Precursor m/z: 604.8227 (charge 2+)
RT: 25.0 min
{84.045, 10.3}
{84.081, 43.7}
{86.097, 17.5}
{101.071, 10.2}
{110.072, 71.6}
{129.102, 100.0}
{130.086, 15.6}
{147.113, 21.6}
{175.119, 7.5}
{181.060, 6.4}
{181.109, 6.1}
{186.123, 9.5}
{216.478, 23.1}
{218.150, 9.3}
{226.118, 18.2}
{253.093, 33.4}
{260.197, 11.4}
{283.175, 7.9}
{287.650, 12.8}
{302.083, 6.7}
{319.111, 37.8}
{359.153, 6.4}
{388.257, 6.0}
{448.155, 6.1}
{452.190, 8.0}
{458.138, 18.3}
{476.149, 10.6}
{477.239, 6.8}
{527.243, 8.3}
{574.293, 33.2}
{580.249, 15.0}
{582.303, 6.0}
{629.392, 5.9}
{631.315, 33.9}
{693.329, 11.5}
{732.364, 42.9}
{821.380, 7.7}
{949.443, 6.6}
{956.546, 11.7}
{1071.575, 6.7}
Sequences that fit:
1. HDAQQLQQLK: very strong
Modified residues: none; Protein match: Retinitis pigmentosa 9 protein homolog (rp9, P97762); Protein's organism: Mus musculus; Observed mass: 1207.631 Da; Residues the ladder does not order: A3-Q4
Peak assignments:
84.05,Imm-Q-NH3
84.08,Imm-K-NH3
86.10,Imm-L/I
101.07,Imm-Q
110.07,Imm-H
129.10,y1-H2O
130.09,y1-NH3
147.11,y1
253.09,b2
260.20,y2
388.26,y3
452.19,b4
580.25,b5
629.39,y5
693.33,b6
821.38,b7
949.44,b8
956.55,y8
1071.58,y9

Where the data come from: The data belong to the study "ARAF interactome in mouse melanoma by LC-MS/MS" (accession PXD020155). The biological material was derived from Mus musculus. Sample conditions: strain: NRAS-mutated mouse melanoma cells; material: cultured melanoma cells; medium: HAM F-12 with 10% fetal bovine serum; extract: anti-ARAF immunoprecipitation, on-bead tryptic digest. Peptides were produced with trypsin as the protease. Acquisition: HCD on Q Exactive HF-X.